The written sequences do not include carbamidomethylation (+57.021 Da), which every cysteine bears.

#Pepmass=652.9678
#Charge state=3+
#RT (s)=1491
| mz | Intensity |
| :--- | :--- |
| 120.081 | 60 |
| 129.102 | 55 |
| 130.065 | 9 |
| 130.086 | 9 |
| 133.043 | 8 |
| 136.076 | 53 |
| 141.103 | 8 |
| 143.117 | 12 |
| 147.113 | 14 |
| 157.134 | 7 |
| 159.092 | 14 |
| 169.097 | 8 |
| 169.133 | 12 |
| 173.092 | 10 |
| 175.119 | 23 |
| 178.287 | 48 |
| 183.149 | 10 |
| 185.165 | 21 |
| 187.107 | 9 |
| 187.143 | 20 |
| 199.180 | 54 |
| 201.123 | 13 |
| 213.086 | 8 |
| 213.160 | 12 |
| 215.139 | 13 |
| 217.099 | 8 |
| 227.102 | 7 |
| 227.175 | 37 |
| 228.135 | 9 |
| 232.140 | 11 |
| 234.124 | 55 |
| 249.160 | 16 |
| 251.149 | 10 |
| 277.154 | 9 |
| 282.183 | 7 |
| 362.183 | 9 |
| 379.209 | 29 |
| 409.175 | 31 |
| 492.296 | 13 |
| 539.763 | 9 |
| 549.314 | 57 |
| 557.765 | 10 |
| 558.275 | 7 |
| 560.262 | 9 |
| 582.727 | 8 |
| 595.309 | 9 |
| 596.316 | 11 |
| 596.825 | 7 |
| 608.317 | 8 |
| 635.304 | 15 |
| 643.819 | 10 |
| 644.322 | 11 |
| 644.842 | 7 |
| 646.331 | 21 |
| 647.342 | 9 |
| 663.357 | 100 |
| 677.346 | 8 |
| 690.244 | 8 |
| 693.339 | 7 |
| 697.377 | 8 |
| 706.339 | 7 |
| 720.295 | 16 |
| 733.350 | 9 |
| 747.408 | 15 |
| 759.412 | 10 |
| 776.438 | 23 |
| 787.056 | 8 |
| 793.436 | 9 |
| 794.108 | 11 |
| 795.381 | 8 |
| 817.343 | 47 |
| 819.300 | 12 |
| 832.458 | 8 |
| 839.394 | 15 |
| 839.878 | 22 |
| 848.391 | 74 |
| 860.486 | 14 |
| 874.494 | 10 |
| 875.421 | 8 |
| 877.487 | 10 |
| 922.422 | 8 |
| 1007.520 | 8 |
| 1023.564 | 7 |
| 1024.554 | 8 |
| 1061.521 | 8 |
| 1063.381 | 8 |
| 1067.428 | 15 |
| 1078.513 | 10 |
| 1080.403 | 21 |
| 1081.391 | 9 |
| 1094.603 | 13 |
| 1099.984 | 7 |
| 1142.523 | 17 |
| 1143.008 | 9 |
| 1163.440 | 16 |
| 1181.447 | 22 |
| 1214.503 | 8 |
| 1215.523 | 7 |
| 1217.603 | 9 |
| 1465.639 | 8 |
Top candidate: NFGDRMDDETLNGLFGR
Probability: 99%
Other contenders: none close
Molecular formula: C82H125N25O29S
Theoretical neutral mass: 1955.8796 Da
Mass error: +1.0 ppm
Explained intensity: 35%
Cleavages seen: 9 of 16
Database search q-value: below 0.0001
Observed mass: 1955.882 Da
Residues whose order the peaks leave open: N1-F2, G3-E9
Annotated peaks:
y1: 175.119
y2: 232.140
y3: 379.209
y4: 492.296
y5: 549.314
y6: 663.357
y7: 776.438
y8: 877.487
y15^2: 848.391
b9: 1080.403
b10: 1181.447
y3-NH3: 362.183
y6-NH3: 646.331
y7-NH3: 759.412
y15-NH3^2: 839.878
b9-NH3: 1063.381
b10-H2O: 1163.440
a2: 234.124
F immonium: 120.081

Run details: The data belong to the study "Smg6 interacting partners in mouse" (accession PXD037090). Sampled organism(s): Mus musculus. Recorded for this sample: material: chromatoid body from testis; genotype: Smg6 germ-cell conditional knockout (Ngn3-Cre); extract: DDX4 immunoprecipitation (chromatoid body isolation). Proteins were digested with trypsin. Run on LTQ Orbitrap Elite, fragmented with HCD.